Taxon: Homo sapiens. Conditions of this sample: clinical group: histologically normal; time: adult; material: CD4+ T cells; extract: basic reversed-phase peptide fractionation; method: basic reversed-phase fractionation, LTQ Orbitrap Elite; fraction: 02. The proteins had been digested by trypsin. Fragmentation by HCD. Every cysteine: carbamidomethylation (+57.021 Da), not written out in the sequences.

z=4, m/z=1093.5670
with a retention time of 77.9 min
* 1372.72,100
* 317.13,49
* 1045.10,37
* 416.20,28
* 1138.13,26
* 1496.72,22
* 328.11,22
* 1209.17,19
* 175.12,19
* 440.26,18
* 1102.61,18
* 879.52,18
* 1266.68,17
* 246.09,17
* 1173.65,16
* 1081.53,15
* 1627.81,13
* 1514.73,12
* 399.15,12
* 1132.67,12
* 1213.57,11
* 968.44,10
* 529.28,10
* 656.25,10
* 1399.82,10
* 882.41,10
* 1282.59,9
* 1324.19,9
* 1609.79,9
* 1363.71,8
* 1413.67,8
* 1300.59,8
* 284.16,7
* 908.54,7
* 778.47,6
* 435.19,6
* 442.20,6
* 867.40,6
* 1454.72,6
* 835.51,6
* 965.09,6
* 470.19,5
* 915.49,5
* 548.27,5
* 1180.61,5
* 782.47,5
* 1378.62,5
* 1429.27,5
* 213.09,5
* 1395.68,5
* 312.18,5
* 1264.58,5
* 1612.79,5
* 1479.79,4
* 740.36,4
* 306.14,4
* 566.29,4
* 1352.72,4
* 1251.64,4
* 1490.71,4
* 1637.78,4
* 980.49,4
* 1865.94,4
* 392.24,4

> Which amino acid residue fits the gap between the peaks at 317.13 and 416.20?
Spacing 99.07 -> valine (V), residue mass 99.07.

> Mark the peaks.
y1 = 175.12; internal-PD = 213.09; b2 = 246.09; y2 = 312.18; b3 = 317.13; internal-PDD = 328.11; internal-PDDA = 399.15; b4 = 416.20; y7 2+ = 440.26; internal-PDDAA = 470.19; b5 = 529.28; y14 2+ = 778.47; y6 = 782.47; y7 = 879.52; b8 = 882.41; y16 2+ = 908.54; y25 3+ = 915.49; y17 2+ = 965.09; y18 2+ = 1045.10; y19 2+ = 1102.61; y10 = 1132.67; y20 2+ = 1138.13; y21 2+ = 1173.65; y22 2+ = 1209.17; b11 = 1213.57; y23 2+ = 1266.68; b12-H2O = 1282.59; b12 = 1300.59; y24 2+ = 1324.19; y25-H2O 2+ = 1363.71; y25 2+ = 1372.72; b13-H2O = 1395.68; y13 = 1399.82; b13 = 1413.67; y26 2+ = 1429.27; y27 2+ = 1479.79; b14-H2O = 1496.72; b14 = 1514.73; b15-H2O = 1609.79; b15 = 1627.81

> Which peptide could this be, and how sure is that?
{"(+43.01)-AMAVLTDHPYASLTLPDDAAADCLFLRPGLPGVPPFLLHR": 0.99}

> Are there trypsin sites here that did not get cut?
No.

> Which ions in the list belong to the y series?
y1, y2, y6, y7, y10, y13, y14, y16, y17, y18, y19, y20, y21, y22, y23, y24, y25, y26 and y27.

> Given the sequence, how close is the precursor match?
Error in ppm: +1.0 (calculated m/z 1093.5659).